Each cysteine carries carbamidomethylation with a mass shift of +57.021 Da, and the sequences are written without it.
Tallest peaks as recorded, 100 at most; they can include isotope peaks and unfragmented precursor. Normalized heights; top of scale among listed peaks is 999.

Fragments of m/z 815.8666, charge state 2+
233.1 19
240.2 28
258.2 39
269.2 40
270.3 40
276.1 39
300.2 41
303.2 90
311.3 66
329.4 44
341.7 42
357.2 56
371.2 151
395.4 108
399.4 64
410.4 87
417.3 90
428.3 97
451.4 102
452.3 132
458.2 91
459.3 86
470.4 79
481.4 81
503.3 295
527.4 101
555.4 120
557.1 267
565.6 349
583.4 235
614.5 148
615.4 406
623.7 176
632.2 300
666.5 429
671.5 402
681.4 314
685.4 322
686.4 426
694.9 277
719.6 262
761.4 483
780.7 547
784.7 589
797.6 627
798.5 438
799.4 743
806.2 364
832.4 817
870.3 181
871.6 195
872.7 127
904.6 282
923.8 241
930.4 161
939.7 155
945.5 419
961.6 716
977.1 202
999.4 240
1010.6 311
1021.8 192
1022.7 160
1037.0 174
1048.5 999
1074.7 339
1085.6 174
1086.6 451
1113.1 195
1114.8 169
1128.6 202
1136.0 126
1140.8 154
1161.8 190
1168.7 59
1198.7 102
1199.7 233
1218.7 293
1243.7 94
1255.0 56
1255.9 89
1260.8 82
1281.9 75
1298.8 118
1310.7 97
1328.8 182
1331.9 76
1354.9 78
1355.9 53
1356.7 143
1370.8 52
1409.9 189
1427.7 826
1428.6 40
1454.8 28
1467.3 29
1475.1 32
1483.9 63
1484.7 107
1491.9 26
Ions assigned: 832.4 y7, 799.4 b7, 761.4 y6, 686.4 b6, 945.5 y8, 1074.7 y9, 632.2 y5, 503.3 y4, 694.9 y12²⁺, 557.1 b5, 999.4 b9, 1128.6 b10, 870.3 b8, 371.2 b3 or y3-NH3, 1484.7 b13, 428.3 b4, 1370.8 y12-H2O, 258.2 y2-NH3
Putative peptide: [Gln->pyro-Glu]-QMQGEEIAEEDLQK
Probability: 0.99
Other possibilities: none in contention
PTMs: cyclisation to pyroglutamate on the N-terminus | Formula: C67H107N17O28S | Mass error: -0.3 ppm | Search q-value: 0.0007 | Source protein: UPF0342 protein NWMN_1737 (NWMN_1737, A6QI27) | Residues: 56-69 | Species: Staphylococcus aureus

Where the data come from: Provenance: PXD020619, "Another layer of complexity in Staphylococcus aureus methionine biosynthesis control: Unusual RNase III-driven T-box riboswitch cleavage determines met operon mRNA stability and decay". This one is from Staphylococcus aureus subsp. aureus str. Newman. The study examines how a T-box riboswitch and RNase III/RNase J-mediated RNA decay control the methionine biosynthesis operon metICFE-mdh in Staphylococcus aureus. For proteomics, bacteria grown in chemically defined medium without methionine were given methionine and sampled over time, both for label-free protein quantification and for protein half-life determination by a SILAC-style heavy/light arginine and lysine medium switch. The protein sample was treated with trypsin for digestion. Low-resolution MS/MS; allow 0.5 m/z on fragment masses.